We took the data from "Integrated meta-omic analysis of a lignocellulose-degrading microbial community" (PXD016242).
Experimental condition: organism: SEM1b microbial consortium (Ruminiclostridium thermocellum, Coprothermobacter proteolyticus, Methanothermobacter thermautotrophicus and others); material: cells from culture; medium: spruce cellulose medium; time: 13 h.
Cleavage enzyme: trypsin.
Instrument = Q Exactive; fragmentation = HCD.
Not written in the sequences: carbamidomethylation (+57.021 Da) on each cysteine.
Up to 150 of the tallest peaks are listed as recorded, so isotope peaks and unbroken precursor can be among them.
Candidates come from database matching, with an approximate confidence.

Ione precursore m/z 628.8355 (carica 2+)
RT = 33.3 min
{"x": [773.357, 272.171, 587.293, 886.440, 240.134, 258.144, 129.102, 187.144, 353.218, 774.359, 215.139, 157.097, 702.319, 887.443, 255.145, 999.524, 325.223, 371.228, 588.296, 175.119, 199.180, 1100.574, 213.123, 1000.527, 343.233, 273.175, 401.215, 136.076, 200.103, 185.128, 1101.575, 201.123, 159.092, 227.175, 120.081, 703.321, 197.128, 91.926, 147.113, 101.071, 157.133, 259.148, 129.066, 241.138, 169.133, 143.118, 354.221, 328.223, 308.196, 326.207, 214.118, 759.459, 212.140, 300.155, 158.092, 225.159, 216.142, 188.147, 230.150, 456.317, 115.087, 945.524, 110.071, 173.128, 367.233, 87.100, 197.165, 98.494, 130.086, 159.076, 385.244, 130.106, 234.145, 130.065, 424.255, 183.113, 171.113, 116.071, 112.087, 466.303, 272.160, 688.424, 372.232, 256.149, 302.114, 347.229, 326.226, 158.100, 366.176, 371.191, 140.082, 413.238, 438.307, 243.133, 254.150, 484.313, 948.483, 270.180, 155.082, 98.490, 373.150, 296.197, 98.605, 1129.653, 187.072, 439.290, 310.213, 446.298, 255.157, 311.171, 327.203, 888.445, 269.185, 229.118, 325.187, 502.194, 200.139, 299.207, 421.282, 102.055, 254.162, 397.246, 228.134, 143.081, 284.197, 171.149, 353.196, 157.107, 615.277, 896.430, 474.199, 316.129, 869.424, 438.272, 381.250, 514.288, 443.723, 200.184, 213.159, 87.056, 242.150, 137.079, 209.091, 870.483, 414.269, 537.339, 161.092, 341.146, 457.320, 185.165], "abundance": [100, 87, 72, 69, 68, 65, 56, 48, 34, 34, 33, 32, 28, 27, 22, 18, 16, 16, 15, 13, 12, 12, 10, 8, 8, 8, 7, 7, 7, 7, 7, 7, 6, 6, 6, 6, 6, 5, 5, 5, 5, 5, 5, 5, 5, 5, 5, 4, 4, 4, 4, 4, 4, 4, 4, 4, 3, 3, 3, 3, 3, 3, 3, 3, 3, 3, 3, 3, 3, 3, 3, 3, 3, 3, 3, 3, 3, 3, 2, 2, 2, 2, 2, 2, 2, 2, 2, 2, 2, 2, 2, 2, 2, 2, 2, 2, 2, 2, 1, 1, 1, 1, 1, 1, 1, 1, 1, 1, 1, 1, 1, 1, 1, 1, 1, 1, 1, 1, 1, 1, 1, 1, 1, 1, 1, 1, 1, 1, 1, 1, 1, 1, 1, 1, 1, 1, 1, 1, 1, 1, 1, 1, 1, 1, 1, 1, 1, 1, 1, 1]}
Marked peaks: 773.357 y6 | 272.171 y2 | 587.293 y4 | 886.440 y7 | 240.134 b3-H2O | 258.144 b3 | 129.102 a2 | 187.144 internal TL-CO | 353.218 b4-H2O | 774.359 y6 M+1 | 215.139 internal TL | 157.097 b2 | 702.319 y5 | 887.443 y7 M+1 | 255.145 y2-NH3 | 999.524 y8 | 371.228 b4 | 588.296 y4 M+1 | 175.119 y1 | 199.180 internal LI-CO | 1100.574 y9 | 1000.527 y8 M+1 | 343.233 a4 | 273.175 y2 M+1 | 401.215 y3 | 185.128 internal IA | 1101.575 y9 M+1 | 201.123 internal VT | 159.092 imm. W | 227.175 internal LI | 703.321 y5 M+1 | 197.128 internal TL-H2O | 157.133 internal IA-CO | 259.148 b3 M+1 | 241.138 b3-H2O M+1 | 354.221 b4-H2O M+1 | 328.223 internal TLI | 300.155 internal IAD | 158.092 y1-NH3 | 216.142 internal TL M+1 | 188.147 internal TL-CO M+1 | 230.150 a3 | 456.317 a5 | 173.128 internal VT-CO | 159.076 internal AD-CO | 130.106 a2 M+1 | 183.113 internal VT-H2O | 112.087 imm. R-NH3 | 466.303 b5-H2O | 372.232 b4 M+1 | 256.149 y2-NH3 M+1 | 302.114 internal DW | 413.238 internal LIAD | 484.313 b5 | 373.150 internal ADW | 187.072 internal AD | 310.213 internal TLI-H2O | 888.445 y7 M+2 | 502.194 internal ADWE | 102.055 imm. E | 254.162 y2-H2O | 157.107 y1-H2O | 316.129 internal WE | 443.723 y7++ | 200.184 internal LI-CO M+1 | 537.339 b6-H2O | 457.320 a5 M+1
Match: GVTLIADWEPR
Probability correct: 99%
Mods: none | Chemical formula: C57H89N15O17 | Bonds covered: 9 of 10 | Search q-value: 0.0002 | Protein: L-threonine 3-dehydrogenase Tdh (tdh, L7VMY8) | Residues: 7-17